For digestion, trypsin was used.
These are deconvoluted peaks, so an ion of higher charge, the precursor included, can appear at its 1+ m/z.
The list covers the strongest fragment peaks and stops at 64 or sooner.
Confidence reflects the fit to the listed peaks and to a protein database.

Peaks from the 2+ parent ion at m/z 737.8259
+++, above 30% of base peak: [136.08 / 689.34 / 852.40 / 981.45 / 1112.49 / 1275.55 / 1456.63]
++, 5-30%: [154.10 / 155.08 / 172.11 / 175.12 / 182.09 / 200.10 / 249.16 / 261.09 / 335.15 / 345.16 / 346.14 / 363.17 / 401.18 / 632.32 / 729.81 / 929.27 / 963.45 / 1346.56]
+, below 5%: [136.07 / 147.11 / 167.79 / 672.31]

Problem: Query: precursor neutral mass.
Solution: 1473.637 Da = 2 × (m/z − 1.00728).

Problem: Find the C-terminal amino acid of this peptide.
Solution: R, arginine.

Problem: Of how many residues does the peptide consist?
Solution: 12 residues.

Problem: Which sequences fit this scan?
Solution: QAYMEYGPSIC(cam)R (99%)

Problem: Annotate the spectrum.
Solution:
175.12  y1
335.15  y2
632.32  y5
689.34  y6
852.40  y7
981.45  y8
1112.49  y9
1275.55  y10
200.10  b2
363.17  b3
672.31  y6-17
182.09  b2-18
345.16  b3-18
346.14  b3-17
172.11  a2
155.08  int. GP
261.09  int. ME
136.08  immonium Y

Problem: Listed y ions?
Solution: y1, y2, y5, y6, y7, y8, y9 and y10.

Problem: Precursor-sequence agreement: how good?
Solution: The deviation from the calculated m/z of 737.8263 is -0.6 ppm.

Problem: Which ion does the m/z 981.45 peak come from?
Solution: You are looking at y8 at m/z 981.45, which corresponds to the last 8 residues (EYGPSICR), charge 1+.

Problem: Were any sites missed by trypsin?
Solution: Missed sites: 0.